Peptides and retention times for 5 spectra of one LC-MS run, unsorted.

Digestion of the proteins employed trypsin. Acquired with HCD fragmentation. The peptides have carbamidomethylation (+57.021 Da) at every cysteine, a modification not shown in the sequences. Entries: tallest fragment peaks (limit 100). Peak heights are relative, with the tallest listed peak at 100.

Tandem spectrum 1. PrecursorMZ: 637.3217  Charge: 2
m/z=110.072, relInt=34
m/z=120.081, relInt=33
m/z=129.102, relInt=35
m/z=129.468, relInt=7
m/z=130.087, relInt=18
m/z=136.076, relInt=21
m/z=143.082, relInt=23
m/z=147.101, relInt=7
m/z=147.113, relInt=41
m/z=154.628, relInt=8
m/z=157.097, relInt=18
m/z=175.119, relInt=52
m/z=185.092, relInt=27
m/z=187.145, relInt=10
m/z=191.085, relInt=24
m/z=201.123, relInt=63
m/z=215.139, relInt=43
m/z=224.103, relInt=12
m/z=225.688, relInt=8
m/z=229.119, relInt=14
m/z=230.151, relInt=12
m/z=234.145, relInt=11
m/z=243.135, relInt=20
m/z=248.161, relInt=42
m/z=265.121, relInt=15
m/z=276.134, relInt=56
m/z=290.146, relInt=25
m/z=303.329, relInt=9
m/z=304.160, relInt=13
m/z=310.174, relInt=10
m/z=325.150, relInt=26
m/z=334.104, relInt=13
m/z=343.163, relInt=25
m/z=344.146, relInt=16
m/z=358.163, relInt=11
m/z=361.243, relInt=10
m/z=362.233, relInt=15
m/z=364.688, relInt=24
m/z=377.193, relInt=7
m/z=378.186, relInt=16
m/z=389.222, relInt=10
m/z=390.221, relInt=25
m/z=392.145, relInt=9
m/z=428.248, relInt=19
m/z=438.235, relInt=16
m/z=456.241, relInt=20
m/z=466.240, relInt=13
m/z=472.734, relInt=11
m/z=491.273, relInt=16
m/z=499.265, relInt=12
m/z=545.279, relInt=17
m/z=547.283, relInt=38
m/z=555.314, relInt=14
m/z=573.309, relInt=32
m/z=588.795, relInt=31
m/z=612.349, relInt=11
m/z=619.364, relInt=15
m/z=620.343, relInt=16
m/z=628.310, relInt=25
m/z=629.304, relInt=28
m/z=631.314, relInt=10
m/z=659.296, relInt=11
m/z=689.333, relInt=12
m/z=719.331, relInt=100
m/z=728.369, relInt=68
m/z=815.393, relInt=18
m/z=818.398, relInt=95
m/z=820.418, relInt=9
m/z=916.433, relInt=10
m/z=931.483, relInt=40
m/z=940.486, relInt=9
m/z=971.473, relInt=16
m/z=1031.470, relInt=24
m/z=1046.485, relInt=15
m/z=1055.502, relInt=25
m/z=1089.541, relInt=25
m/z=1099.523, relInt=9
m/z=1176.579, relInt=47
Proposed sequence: PSGTLVGDKEDR
Posterior probability: 99%
What each peak is:
mz,ion
157.10,a_2
175.12,y_1
185.09,b_2
224.10,b_3-H2O
290.15,y_2
325.15,b_4-H2O
343.16,b_4
428.25,a_5
438.24,b_5-H2O
456.24,b_5
466.24,y_8 2+
545.28,y_10 2+
547.28,y_4
555.31,b_6
588.80,y_11 2+
628.31,parent-H2O 2+
719.33,y_6
818.40,y_7
931.48,y_8
1099.52,b_11
1176.58,y_11
Elution time: 37.2 minutes

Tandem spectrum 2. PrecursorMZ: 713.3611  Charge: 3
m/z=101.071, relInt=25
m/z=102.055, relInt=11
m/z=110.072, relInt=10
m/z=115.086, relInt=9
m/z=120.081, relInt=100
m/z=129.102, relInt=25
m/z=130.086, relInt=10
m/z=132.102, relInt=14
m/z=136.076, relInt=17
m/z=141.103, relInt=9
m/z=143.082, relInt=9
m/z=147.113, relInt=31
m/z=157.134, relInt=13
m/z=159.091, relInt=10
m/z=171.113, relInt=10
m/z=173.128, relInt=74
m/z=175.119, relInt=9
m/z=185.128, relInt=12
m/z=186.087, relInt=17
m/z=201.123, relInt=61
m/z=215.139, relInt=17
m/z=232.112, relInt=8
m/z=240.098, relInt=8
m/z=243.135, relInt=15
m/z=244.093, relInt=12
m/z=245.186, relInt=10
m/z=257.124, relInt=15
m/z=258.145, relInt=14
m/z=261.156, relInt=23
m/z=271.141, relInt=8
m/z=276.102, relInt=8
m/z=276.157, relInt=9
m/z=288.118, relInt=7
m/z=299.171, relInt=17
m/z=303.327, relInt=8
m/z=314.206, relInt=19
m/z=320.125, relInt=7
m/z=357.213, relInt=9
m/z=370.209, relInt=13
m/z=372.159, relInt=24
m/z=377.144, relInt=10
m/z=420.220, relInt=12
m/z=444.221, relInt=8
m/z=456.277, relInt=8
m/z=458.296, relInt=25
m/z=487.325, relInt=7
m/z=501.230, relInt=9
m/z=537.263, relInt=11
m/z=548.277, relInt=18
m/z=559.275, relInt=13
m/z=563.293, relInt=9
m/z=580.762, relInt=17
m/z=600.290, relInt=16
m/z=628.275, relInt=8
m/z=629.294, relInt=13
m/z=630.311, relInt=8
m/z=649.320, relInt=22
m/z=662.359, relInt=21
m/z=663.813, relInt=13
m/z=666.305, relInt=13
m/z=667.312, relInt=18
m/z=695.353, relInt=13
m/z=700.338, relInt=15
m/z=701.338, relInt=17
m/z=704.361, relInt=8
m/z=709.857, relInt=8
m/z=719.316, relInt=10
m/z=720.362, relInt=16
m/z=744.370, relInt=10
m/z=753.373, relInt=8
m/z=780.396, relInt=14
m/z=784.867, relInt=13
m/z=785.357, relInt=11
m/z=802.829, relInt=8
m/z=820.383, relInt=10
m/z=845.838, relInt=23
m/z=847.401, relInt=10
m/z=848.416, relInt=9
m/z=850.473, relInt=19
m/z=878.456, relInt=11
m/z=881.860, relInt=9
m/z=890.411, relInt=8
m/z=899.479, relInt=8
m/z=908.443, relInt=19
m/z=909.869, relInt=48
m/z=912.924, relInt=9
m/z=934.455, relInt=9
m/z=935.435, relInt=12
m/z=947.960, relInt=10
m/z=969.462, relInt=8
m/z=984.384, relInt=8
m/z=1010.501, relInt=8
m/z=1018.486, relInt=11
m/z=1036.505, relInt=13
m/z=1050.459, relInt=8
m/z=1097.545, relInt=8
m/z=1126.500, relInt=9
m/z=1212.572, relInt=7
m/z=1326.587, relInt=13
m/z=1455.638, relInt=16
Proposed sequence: SILANAIENDSCPHELINK
Posterior probability: 99%
What each peak is:
mz,ion
102.06,Imm-E
110.07,Imm-H
129.10,y_1-H2O
130.09,y_1-NH3
147.11,y_1
173.13,a_2
201.12,b_2
257.12,int. ANA
261.16,y_2
299.17,int. LAN
314.21,b_3
357.21,y_3-NH3
370.21,int. LANA
487.33,y_4
663.81,y_11 2+
719.32,y_12-H2O 2+
784.87,y_13 2+
820.38,y_14 2+
850.47,y_7
912.92,y_16 2+
969.46,y_17 2+
1010.50,y_8
1097.55,y_9
1212.57,y_10
1326.59,y_11
1455.64,y_12
Elution time: 84.3 minutes

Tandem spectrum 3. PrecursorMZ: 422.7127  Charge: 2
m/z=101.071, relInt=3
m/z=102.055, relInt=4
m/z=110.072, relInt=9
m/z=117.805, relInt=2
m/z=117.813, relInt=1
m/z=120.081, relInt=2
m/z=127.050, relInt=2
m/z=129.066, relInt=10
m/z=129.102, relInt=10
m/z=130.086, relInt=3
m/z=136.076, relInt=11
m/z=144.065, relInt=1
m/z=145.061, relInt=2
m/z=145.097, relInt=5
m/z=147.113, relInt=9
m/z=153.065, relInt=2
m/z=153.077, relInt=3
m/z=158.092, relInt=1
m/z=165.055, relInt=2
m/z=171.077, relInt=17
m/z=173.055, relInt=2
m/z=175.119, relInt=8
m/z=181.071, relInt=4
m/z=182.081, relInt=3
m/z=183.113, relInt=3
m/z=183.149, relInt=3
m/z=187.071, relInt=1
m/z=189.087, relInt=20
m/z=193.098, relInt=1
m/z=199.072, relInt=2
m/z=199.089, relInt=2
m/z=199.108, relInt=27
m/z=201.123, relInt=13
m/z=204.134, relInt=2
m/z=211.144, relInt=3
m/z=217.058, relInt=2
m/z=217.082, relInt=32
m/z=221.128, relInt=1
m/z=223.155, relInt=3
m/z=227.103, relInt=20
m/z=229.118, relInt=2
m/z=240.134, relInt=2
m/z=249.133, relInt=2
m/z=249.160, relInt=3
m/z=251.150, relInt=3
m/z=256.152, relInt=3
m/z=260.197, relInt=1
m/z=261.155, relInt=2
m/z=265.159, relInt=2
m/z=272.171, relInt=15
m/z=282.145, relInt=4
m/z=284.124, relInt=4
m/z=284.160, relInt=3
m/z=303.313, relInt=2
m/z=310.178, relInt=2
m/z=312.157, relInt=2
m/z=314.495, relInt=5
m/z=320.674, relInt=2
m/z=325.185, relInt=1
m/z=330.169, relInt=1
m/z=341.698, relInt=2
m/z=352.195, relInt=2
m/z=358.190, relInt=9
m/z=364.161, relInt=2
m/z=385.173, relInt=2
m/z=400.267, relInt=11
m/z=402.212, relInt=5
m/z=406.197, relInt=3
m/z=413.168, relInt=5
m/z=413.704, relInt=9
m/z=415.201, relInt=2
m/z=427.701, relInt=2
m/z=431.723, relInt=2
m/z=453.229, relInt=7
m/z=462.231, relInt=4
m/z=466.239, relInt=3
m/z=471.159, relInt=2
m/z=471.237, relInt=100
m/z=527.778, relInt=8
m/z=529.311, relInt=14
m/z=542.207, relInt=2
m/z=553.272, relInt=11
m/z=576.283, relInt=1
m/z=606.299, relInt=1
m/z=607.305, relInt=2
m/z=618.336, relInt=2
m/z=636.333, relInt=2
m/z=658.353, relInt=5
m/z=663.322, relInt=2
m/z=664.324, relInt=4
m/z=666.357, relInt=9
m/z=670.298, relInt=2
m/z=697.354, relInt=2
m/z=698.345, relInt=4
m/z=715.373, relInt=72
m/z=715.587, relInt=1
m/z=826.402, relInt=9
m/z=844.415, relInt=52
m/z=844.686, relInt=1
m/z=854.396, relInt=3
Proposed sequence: EGEEKPR
Posterior probability: 99%
What each peak is:
mz,ion
102.06,a_1
158.09,y_1-NH3
175.12,y_1
187.07,b_2
256.15,y_4-H2O 2+
265.16,y_4 2+
272.17,y_2
320.67,y_5-H2O 2+
358.19,y_6 2+
400.27,y_3
413.70,parent-H2O 2+
529.31,y_4
658.35,y_5
670.30,b_6
698.35,y_6-NH3
715.37,y_6
844.42,parent
Elution time: 36.2 minutes

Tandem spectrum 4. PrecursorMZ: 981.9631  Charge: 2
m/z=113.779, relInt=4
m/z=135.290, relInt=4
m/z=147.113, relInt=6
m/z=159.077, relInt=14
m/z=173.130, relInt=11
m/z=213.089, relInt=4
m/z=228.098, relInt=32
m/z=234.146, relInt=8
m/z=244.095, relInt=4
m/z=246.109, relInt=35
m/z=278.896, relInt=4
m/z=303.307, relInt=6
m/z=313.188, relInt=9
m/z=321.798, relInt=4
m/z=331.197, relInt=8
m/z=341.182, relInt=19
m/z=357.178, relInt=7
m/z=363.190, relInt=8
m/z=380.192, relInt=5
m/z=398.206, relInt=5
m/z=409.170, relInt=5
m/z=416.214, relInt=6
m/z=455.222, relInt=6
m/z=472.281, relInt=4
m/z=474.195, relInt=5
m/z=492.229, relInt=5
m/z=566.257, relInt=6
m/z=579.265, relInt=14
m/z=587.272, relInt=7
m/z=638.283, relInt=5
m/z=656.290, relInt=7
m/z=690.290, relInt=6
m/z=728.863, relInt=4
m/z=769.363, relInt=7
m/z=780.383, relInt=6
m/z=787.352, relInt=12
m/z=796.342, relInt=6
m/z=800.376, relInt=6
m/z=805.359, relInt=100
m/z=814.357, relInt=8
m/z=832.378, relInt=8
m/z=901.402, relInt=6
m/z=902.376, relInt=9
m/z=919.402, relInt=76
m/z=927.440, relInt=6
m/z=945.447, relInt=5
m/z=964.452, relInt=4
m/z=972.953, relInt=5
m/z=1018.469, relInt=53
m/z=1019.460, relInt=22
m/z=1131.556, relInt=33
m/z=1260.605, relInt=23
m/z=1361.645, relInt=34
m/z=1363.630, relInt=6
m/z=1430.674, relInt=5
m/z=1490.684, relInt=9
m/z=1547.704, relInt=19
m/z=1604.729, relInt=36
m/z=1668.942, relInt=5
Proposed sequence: SASIGGETEIVNPESEESK
Posterior probability: 99%
What each peak is:
mz,ion
147.11,y_1
159.08,b_2
228.10,b_3-H2O
234.15,y_2
244.10,int. GGE
246.11,b_3
341.18,b_4-H2O
357.18,int. IGGE
363.19,y_3
398.21,b_5-H2O
416.21,b_5
455.22,b_6-H2O
492.23,y_4
579.27,y_5
690.29,y_6-H2O
787.35,y_7-H2O
805.36,y_7
814.36,b_9-H2O
832.38,b_9
901.40,y_8-H2O
902.38,y_8-NH3
919.40,y_8
927.44,b_10-H2O
945.45,b_10
972.95,parent-H2O 2+
1018.47,y_9
1131.56,y_10
1260.61,y_11
1361.65,y_12
1490.68,y_13
1547.70,y_14
1604.73,y_15
Elution time: 71.4 minutes

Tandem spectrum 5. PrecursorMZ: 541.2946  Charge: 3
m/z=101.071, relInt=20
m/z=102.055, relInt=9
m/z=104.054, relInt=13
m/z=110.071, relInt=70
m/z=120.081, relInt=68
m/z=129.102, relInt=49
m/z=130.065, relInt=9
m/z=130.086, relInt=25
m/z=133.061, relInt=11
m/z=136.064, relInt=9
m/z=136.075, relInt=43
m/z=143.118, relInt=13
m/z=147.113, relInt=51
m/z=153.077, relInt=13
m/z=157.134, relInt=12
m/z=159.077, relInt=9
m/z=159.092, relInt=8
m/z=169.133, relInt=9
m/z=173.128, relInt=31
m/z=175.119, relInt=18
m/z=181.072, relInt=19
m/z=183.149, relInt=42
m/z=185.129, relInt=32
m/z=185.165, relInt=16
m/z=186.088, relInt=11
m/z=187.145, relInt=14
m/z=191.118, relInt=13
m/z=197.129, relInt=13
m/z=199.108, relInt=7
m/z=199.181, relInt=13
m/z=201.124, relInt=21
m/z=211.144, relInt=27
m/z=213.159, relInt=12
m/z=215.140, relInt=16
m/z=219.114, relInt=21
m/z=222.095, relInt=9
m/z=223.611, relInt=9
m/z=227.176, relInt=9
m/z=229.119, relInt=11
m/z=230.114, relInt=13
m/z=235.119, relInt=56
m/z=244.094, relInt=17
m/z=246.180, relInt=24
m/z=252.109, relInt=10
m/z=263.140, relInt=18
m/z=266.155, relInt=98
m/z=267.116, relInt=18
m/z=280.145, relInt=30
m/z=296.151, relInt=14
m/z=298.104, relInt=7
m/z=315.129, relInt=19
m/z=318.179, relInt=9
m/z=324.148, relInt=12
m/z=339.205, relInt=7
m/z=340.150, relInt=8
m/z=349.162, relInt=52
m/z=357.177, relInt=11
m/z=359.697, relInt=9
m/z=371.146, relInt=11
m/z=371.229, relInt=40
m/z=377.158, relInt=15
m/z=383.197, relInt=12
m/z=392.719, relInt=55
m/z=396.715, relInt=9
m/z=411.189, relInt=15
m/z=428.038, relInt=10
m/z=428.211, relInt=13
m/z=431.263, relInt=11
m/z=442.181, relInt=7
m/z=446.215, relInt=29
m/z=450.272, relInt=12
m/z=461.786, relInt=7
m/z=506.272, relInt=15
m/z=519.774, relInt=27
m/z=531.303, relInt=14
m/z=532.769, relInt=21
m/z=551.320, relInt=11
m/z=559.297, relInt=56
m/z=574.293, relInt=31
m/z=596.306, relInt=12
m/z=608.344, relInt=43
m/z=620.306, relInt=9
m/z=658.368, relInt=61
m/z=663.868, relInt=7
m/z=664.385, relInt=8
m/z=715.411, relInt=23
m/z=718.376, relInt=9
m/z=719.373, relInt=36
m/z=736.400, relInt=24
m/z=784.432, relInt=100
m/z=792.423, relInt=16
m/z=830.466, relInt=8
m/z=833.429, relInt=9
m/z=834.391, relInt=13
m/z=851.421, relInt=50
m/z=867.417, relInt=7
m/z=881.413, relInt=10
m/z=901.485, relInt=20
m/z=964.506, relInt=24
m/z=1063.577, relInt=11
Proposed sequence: PHNPIVLDQGTGFVK
Posterior probability: 99%
What each peak is:
mz,ion
101.07,Imm-Q
110.07,Imm-H
120.08,Imm-F
129.10,y_1-H2O
130.09,y_1-NH3
147.11,y_1
197.13,y_3 2+
223.61,b_4 2+
235.12,b_2
246.18,y_2
349.16,b_3
357.18,int. LDQ
359.70,y_7-H2O 2+
446.22,b_4
450.27,y_4
531.30,a_5
551.32,y_5
559.30,b_5
608.34,y_6
658.37,b_6
719.37,y_7-NH3
736.40,y_7
834.39,y_8-NH3
851.42,y_8
964.51,y_9
1063.58,y_10
Elution time: 74.0 minutes